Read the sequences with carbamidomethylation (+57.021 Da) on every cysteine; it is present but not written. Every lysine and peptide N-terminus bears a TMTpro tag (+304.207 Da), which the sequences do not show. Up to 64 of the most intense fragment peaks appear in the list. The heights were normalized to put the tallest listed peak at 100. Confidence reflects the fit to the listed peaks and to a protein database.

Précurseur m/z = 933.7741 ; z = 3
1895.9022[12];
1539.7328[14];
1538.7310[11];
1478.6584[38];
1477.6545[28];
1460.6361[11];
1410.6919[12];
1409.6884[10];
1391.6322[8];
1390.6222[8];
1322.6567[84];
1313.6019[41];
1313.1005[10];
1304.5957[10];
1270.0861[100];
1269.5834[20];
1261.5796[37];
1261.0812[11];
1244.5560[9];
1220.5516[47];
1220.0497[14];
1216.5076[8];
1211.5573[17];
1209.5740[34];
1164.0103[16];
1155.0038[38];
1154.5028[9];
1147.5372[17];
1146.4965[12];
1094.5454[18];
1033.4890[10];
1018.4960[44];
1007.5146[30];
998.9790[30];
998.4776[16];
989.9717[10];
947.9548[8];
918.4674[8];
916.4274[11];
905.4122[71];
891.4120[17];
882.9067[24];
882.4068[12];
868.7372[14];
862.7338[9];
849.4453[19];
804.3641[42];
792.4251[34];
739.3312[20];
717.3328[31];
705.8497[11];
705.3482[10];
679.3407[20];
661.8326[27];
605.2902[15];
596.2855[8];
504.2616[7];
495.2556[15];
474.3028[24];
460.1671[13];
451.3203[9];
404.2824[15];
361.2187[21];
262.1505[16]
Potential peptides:
#1 VCDLGSASDISENEITSY(ph)LVSR 99%
Elemental formula: C108[13C]7H189N28[15N]2O46PS | Precursor error: -0.1 ppm | Intensity explained: 54% | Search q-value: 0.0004 | Taxon: Plasmodium falciparum | Neutral mass: 2798.300 Da | Order not shown by the fragments: C2-D3, S6-A7, S21-R22
Peak annotations:
b10 1322.6567
y7 905.4122
y8 1018.4960
y6 804.3641
y12 M+1 1478.6584
y10 1261.5796
b4 792.4251
b9 1209.5740
y5 717.3328
b7 1007.5146
y12 1477.6545
y4 474.3028
y3 361.2187
b3 679.3407
y12(2+) 739.3312
b5 849.4453
b8 1094.5454
y9 1147.5372
y2 262.1505
b1 404.2824
b12 M+1 1539.7328
internal-SENE 460.1671
b11 M+1 1410.6919
b12 1538.7310
y12-NH3 1460.6361
b11 1409.6884
y10-NH3 1244.5560
y11 M+1 1391.6322
y11 1390.6222
b6-H2O 918.4674

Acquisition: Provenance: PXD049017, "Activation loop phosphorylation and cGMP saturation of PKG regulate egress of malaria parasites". The sample under study is from Plasmodium falciparum 3D7. Sample conditions: strain: 3D7; material: schizonts; treatment: compound 2 for 2 h then washout for 15 min; extract: phosphopeptides (SMOAC TiO2 and Fe-NTA), high pH reversed-phase fraction; tmt mix: PKG-GFP control, pkg T695A and pkg T695E lines (rapamycin treated), 3 biological x 2 technical replicates; fraction: 4. Digest: trypsin. The fragmentation method was CID, and the measurements were made on Orbitrap Eclipse.